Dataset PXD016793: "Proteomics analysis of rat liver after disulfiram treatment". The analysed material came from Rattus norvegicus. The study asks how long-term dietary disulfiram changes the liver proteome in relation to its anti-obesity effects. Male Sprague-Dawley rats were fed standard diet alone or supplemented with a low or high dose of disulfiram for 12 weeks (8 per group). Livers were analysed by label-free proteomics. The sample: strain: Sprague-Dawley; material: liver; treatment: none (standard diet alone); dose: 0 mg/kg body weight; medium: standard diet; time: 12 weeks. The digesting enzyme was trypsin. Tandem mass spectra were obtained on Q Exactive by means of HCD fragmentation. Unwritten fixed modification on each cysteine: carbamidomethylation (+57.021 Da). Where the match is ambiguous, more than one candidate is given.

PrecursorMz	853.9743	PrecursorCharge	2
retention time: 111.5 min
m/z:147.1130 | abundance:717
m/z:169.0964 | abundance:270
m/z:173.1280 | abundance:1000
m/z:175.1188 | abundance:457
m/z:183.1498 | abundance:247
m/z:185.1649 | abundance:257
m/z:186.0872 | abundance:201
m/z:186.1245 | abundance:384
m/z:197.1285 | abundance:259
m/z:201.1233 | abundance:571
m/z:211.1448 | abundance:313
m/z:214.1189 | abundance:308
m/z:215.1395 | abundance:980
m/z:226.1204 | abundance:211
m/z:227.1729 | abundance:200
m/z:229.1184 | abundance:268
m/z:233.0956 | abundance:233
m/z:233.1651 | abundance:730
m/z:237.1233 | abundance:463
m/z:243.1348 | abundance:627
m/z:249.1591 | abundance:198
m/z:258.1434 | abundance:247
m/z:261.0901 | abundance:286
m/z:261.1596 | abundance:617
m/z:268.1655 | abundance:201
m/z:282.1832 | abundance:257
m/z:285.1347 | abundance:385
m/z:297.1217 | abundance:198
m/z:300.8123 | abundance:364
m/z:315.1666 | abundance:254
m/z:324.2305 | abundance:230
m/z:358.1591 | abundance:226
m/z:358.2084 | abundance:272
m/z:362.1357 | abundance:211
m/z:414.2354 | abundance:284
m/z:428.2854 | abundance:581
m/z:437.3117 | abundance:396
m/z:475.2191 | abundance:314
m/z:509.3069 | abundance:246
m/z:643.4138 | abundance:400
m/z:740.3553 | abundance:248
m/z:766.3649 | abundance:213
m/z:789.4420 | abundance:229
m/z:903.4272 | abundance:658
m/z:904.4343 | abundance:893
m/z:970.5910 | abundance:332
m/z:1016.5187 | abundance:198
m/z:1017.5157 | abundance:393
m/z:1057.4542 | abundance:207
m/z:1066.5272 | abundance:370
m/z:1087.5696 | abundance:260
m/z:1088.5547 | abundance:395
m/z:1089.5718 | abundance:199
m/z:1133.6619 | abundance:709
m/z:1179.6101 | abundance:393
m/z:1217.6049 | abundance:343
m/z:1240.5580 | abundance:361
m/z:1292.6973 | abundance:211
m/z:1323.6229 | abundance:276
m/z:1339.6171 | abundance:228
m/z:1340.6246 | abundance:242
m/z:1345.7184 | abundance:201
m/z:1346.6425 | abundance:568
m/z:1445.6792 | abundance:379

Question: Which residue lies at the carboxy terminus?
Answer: That is lysine (K).

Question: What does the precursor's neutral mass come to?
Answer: 1705.934 Da [(m/z − 1.00728) × 2].

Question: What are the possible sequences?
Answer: ITMEVYDLVSKPAIK
Confidence in the match: very strong, 99%
Close rivals: none close

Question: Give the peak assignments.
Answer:
* 147.1130 = y1
* 197.1285 = b2-H2O
* 215.1395 = b2
* 428.2854 = y4
* 475.2191 = b4
* 643.4138 = y6
* 970.5910 = y9
* 1133.6619 = y10

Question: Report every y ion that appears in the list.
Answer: y1, y4, y6, y9 and y10.

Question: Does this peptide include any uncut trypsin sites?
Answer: None present.